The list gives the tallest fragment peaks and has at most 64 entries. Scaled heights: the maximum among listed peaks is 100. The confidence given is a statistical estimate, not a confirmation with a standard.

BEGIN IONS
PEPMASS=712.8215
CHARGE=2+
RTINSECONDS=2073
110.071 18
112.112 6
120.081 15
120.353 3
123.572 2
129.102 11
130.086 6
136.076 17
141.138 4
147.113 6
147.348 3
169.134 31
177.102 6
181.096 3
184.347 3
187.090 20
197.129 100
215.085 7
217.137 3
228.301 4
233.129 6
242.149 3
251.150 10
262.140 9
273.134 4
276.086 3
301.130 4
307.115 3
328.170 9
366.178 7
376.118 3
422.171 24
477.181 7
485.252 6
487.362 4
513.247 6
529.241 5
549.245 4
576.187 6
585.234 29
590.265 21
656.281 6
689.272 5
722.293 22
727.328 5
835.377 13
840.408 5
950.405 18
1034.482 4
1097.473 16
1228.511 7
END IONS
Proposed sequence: (+26)-LGMFDLHYC(cam)DK
Reliability: leaning
Precursor neutral mass: 1423.628 Da
Annotation: Imm-H 110.071; a1 112.112; Imm-F 120.081; y1-H2O 129.102; y1-NH3 130.086; Imm-Y 136.076; y1 147.113; a2 169.134; b2 197.129; int. LH 251.150; y2 262.140; int. HY-CO 273.134; int. HY 301.130; b3 328.170; int. DLH 366.178; y3 422.171; int. FDLH 513.247; int. DLHY 529.241; y8^2 549.245; int. HYC(cam)D 576.187; y4 585.234; b5 590.265; y5 722.293; y6 835.377; b7 840.408; y7 950.405; y8 1097.473; y9 1228.511

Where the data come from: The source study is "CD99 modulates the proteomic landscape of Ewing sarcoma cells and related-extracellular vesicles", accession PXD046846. The analysed material came from Homo sapiens. Cleavage enzyme: trypsin. Tandem mass spectra were obtained on Q Exactive.